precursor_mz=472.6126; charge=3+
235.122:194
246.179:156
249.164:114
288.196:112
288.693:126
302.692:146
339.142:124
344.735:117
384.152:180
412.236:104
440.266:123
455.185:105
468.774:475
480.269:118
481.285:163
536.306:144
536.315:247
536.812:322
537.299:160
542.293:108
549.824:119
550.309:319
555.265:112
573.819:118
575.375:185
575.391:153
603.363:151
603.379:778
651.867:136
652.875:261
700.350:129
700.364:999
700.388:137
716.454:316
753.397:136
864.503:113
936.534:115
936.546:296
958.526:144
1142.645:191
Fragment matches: 246.179 = y2+ +VK, 537.299 = y5+ +GYA, 700.364 = y6+ +Y, 651.867 = y11++, 603.379 = b5+, 716.454 = b6+ +I, 440.266 = b7++ +Y, 936.546 = b8+ +G, 468.774 = b8++, 550.309 = b9++ +Y, 575.375 = a5+, 384.152 = internal-YGY
Best candidate: LVRPHIYGYAVK
Conf.: 99%
Molecular formula: C68H106N18O15; Precursor error: +5.3 ppm; Neutral mass: 1414.816 Da

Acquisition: organism=Mus musculus. Conditions of this sample: material: liver; extract: endogenous peptide extract. No protease was used to prepare these peptides. The peptides were measured on timsTOF HT.